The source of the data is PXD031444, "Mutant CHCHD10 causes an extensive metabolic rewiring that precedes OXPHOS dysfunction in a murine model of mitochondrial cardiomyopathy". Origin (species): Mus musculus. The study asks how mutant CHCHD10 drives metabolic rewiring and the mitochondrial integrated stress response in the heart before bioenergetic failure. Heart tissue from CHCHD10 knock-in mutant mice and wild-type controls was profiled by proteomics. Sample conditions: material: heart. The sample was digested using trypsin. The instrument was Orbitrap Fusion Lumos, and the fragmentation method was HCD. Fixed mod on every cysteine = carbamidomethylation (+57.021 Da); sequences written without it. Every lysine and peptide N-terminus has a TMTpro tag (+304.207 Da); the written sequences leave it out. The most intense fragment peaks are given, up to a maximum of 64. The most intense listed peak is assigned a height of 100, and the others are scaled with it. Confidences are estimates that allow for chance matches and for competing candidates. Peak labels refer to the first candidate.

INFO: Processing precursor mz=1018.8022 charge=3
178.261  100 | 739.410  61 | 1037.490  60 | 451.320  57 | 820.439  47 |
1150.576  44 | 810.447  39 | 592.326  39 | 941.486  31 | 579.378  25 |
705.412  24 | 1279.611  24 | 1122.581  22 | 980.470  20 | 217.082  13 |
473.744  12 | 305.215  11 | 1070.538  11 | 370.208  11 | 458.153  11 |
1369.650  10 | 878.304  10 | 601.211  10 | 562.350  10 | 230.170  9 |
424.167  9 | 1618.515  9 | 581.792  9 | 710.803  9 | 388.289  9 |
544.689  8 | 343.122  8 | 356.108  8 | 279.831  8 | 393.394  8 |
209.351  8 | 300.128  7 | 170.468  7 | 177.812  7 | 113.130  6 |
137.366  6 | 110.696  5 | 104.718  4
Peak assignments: y1 +K at 451.320 | y2 +Q at 579.378 | y3 +C at 739.410 | y3²⁺ at 370.208 | y4 +A at 810.447 | y5 +M at 941.486 | y6 +E at 1070.538 | b3 +GTE at 592.326 | b4 +L at 705.412 | b5 +D at 820.439 | b6 +C at 980.470 | b7 +G at 1037.490 | b8 +I at 1150.576 | b9 +E at 1279.611 | y2-NH3 at 562.350 | a8 at 1122.581 | internal-TD at 217.082 | cleaved tag at 305.215
Possible peptides:
1) GTELDCGIETDSGTDEEMACQK (confidence 99%)
Formula: C110[13C]14H202N28[15N]4O50S3
Explained intensity: 65%
Backbone bonds with an ion: 13 of 21
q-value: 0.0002